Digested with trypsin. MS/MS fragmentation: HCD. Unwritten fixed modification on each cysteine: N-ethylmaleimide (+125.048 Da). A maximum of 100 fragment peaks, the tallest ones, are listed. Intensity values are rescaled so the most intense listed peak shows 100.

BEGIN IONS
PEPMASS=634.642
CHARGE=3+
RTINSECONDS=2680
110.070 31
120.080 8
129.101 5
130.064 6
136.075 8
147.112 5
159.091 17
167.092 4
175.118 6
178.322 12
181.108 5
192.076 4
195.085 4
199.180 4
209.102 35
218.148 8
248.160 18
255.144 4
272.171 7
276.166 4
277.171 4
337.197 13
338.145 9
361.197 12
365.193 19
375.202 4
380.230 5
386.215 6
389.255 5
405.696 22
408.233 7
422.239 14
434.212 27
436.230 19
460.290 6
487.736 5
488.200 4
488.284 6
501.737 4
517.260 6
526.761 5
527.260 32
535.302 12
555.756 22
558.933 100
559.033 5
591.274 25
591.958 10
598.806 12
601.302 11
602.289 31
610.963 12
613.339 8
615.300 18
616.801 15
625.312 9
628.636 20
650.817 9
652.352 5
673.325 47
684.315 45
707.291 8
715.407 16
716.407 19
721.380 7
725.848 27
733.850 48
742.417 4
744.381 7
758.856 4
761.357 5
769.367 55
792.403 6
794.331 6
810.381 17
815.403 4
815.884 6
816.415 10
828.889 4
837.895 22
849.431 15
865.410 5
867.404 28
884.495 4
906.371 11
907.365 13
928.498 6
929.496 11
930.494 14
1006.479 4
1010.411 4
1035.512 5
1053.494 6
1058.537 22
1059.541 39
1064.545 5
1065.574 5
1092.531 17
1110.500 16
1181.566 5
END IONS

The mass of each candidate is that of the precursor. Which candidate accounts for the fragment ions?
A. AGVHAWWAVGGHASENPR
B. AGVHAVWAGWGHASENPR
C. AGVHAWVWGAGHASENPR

B.

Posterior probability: 99%
Ion assignments:
  175.118 y1
  272.171 y2
  386.215 y3
  602.289 y5
  673.325 y6
  810.381 y7
  405.696 y7^2
  867.404 y8
  434.212 y8^2
  1053.494 y9
  1110.500 y10
  555.756 y10^2
  591.274 y11^2
  684.315 y12^2
  733.850 y13^2
  769.367 y14^2
  837.895 y15^2
  558.933 y15^3
  591.958 y16^3
  610.963 y17^3
  365.193 b4
  436.230 b5
  535.302 b6
  721.380 b7
  361.197 b7^2
  792.403 b8
  849.431 b9
  1035.512 b10
  1092.531 b11
  615.300 b12^2
  650.817 b13^2
  758.856 b15^2
  815.884 b16^2
  255.144 y2-NH3
  828.889 y15-H2O^2
  337.197 a4
  408.233 a5
  1064.545 a11
  628.636 parent-H2O^3
  181.108 internal HA-CO
  209.102 internal HA
  110.070 imm(H)
  159.091 imm(W)